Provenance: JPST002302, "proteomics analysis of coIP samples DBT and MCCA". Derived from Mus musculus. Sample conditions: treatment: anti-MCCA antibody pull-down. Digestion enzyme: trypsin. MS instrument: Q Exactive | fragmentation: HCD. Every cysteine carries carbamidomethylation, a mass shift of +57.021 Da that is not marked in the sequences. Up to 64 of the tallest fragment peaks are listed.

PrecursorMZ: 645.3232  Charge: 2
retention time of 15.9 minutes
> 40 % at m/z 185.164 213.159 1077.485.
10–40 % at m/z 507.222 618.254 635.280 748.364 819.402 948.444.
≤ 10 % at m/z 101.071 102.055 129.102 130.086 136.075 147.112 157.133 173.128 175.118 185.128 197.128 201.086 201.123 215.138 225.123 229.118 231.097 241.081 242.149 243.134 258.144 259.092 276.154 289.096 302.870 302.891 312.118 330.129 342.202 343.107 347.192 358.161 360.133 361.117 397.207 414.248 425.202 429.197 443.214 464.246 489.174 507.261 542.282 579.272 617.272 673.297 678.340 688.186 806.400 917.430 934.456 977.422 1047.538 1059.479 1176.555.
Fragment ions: 147.112 (y1 +K) | 276.154 (y2 +E) | 347.192 (y3 +A) | 507.222 (y4 +C) | 635.280 (y5 +Q) | 748.364 (y6 +I) | 819.402 (y7 +A) | 948.444 (y8 +E) | 1077.485 (y9 +E) | 1176.555 (y10 +V) | 213.159 (b2 +LV) | 342.202 (b3 +E) | 542.282 (b5 +EA) | 129.102 (y1-H2O) | 130.086 (y1-NH3) | 258.144 (y2-H2O) | 617.272 (y5-H2O) | 618.254 (y5-NH3) | 1059.479 (y9-H2O) | 185.164 (a2) | 157.133 (int AI-CO) | 185.128 (int AI) | 201.086 (int EA) | 201.123 (int VE-CO) | 229.118 (int VE) | 231.097 (int EE-CO) | 241.081 (int EE-H2O) | 242.149 (int IQ) | 259.092 (int EE) | 289.096 (int QC) | 312.118 (int EEA-H2O) | 330.129 (int EEA) | 343.107 (int CAE-H2O) | 358.161 (int VEE) | 360.133 (int QCA) | 361.117 (int CAE) | 429.197 (int VEEA) | 443.214 (int EEAI) | 489.174 (int QCAE) | 101.071 (imm Q) | 102.055 (imm E)
Proposed peptide: LVEEAIQCAEK (0.99)
PTMs: only the fixed ones | Formula: C54H92N14O20S | Monoisotopic mass: 1288.6333 Da | Explained intensity: 82% | Bonds covered: 10 of 10 | From protein: Enoyl-CoA hydratase, mitochondrial (Echs1, Q8BH95) | Protein positions: 218-228 | Taxon: Mus musculus | Neutral mass: 1288.632 Da | Order taken from the database: none